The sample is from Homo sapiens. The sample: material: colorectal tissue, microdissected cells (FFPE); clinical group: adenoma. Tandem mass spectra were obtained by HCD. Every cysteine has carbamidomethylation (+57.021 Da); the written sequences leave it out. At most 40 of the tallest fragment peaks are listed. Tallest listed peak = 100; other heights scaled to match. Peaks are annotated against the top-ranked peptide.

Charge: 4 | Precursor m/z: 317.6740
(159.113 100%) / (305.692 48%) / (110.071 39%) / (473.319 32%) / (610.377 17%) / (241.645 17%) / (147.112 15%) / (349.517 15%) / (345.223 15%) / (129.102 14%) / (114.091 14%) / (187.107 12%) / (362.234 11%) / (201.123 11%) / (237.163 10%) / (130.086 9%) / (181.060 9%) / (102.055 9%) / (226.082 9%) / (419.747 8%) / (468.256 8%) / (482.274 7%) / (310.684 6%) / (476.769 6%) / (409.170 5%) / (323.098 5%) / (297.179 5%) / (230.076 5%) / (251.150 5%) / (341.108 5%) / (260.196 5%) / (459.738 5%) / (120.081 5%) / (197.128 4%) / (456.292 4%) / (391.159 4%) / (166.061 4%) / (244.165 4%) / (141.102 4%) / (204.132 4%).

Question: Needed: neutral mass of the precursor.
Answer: Take the m/z, subtract 1.00728, multiply what remains by 4, and you get 1266.667 Da.

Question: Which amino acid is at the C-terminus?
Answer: K = lysine.

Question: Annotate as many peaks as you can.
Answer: [(147.112, "y1 +K"), (473.319, "y4 +GLR"), (237.163, "y4^2"), (610.377, "y5 +H"), (305.692, "y5^2"), (204.132, "y5^3"), (362.234, "y6^2 +I"), (419.747, "y7^2 +D"), (476.769, "y8^2 +N"), (187.107, "b2 +SV"), (129.102, "y1-H2O"), (130.086, "y1-NH3"), (456.292, "y4-NH3"), (297.179, "y5-NH3^2"), (468.256, "y8-NH3^2"), (159.113, "a2"), (230.076, "int(ND)"), (251.150, "int(IH)"), (102.055, "imm(E)"), (110.071, "imm(H)")]

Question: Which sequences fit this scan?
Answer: SVENDIHGLRK, high, 98%

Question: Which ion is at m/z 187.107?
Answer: You are looking at b2 at m/z 187.107, which corresponds to the first 2 residues (SV), charge 1+.

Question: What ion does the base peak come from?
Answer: The ion observed at m/z 159.113 is a2. It represents the first 2 residues (SV), charge 1+, minus CO.

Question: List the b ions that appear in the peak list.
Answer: b2.

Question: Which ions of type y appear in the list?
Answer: y1, y4, y5, y6, y7 and y8.